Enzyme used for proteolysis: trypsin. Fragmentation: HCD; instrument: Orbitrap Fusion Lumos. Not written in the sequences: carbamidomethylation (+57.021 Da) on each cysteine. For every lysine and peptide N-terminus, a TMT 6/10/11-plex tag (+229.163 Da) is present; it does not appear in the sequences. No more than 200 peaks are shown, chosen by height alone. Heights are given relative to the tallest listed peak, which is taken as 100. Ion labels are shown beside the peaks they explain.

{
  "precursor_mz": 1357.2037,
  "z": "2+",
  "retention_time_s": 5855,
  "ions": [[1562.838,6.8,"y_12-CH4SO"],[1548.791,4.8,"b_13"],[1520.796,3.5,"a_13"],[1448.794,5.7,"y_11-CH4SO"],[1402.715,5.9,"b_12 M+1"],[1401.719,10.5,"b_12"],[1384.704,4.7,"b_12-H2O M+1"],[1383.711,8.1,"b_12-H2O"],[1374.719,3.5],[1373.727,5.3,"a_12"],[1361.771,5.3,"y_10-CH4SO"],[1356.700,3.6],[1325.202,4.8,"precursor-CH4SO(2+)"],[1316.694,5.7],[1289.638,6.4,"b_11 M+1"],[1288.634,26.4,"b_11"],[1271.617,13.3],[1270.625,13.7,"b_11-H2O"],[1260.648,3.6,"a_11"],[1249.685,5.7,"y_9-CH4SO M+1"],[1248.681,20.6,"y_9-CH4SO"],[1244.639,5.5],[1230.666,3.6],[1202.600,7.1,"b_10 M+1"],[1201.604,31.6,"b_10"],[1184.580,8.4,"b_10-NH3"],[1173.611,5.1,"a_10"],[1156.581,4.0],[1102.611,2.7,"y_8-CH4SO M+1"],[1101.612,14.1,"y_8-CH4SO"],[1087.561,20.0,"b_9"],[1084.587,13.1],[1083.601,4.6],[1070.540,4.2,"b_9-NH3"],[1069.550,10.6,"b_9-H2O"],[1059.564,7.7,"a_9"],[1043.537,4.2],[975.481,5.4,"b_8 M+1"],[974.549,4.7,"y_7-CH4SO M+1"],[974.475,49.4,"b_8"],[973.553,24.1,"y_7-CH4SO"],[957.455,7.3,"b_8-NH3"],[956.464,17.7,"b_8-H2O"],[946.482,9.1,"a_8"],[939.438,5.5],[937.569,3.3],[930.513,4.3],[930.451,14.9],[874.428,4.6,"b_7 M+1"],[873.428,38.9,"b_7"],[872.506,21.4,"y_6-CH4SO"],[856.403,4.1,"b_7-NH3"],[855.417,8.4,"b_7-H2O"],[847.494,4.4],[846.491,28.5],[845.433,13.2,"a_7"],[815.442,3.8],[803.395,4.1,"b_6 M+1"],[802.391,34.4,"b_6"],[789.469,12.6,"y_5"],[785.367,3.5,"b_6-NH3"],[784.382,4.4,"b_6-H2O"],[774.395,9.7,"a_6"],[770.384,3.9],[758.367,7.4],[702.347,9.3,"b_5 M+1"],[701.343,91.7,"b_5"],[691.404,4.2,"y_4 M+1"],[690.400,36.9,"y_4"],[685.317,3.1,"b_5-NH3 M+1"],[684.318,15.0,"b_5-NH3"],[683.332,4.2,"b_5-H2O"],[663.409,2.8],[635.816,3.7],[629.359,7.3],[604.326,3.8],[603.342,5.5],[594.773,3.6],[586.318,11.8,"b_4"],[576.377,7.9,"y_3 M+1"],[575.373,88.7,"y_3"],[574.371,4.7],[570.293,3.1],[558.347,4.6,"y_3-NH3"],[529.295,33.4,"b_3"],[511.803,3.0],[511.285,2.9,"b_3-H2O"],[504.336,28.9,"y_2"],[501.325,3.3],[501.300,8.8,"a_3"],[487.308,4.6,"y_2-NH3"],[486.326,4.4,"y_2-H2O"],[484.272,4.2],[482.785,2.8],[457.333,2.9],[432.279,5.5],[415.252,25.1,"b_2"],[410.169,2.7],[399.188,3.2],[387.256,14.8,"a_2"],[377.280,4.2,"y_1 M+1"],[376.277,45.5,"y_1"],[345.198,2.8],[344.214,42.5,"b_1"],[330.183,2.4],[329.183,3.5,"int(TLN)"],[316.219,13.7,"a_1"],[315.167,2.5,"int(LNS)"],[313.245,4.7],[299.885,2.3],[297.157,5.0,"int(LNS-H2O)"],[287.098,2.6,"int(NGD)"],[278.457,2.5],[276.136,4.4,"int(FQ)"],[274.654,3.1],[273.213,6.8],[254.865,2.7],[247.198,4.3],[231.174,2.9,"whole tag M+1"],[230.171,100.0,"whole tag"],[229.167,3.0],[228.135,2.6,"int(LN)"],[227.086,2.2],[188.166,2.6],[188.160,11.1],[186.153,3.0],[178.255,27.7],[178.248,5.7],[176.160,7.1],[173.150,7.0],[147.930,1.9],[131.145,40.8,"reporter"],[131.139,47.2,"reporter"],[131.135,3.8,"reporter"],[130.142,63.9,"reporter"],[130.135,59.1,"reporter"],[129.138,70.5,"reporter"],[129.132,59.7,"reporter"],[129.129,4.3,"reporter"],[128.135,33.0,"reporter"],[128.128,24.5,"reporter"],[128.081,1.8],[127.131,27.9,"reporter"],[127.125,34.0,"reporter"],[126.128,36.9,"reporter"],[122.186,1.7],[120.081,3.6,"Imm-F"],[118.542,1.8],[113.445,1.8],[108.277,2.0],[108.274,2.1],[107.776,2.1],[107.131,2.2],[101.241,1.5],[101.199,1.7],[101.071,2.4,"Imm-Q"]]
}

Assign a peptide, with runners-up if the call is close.
  NANGDTATLNSIFQTM[Oxidation]VDAQK (confidence 99%)

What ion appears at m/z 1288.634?
The peak at m/z 1288.634 is assigned to b_11, which represents the first 11 residues (NANGDTATLNS), charge 1+.

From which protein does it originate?
ABC transporter substrate-binding protein (Dhaf_1947, B8FR72), residues 75 to 95.

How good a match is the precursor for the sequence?
Theory gives m/z 1357.1970; the error is then +4.9 ppm.

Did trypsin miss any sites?
Count: 0.